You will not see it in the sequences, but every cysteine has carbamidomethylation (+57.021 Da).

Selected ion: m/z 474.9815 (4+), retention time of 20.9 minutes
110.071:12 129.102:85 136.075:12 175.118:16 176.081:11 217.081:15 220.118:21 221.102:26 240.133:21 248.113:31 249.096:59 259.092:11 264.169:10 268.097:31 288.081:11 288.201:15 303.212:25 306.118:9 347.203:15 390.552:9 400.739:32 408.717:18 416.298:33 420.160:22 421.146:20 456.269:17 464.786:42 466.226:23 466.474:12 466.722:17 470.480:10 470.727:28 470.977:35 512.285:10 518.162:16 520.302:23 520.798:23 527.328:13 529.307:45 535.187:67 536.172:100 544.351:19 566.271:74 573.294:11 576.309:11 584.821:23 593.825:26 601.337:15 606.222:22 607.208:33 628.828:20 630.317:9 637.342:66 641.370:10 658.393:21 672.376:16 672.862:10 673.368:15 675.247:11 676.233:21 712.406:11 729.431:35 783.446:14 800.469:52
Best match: QHGDDASEEKAANQIRK
Estimated confidence: secure
Alternatives: none found
PTMs: none | Elemental formula: C76H125N27O30 | Calculated monoisotopic mass: 1895.9086 Da | Precursor mass error: -6.1 ppm | Share of listed intensity explained: 74% | Order not shown by the fragments: Q1-D5, R16-K17
What each peak is:
110.071 12 immonium H
129.102 85 y1-H2O
136.075 12 ?
175.118 16 ?
176.081 11 ?
217.081 15 int SE
220.118 21 ?
221.102 26 ?
240.133 21 ?
248.113 31 b2-H2O
249.096 59 b2-NH3
259.092 11 int EE
264.169 10 y4-NH3^2
268.097 31 b5-H2O^2
288.081 11 int GDD
288.201 15 ?
303.212 25 y2
306.118 9 b3-NH3
347.203 15 ?
390.552 9 ?
400.739 32 y7^2
408.717 18 ?
416.298 33 y3
420.160 22 b4-H2O
421.146 20 b4-NH3
456.269 17 y8-NH3^2
464.786 42 y8^2
466.226 23 ?
466.474 12 ?
466.722 17 ?
470.480 10 precursor-H2O^4
470.727 28 precursor-NH3^4
470.977 35 precursor-NH3^4+i
512.285 10 ?
518.162 16 ?
520.302 23 y9-H2O^2
520.798 23 y9-NH3^2
527.328 13 y4-NH3
529.307 45 y9^2
535.187 67 b5-H2O
536.172 100 b5-NH3
544.351 19 y4
566.271 74 ?
573.294 11 ?
576.309 11 ?
584.821 23 y10-H2O^2
593.825 26 y10^2
601.337 15 ?
606.222 22 b6-H2O
607.208 33 b6-NH3
628.828 20 y11-NH3^2
630.317 9 ?
637.342 66 y11^2
641.370 10 y5-NH3
658.393 21 y5
672.376 16 ?
672.862 10 y12^2
673.368 15 y12^2+i
675.247 11 ?
676.233 21 ?
712.406 11 y6-NH3
729.431 35 y6
783.446 14 y7-NH3
800.469 52 y7

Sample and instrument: The sample is from Homo sapiens. Proteolytic enzyme: trypsin. The method of fragmentation was HCD.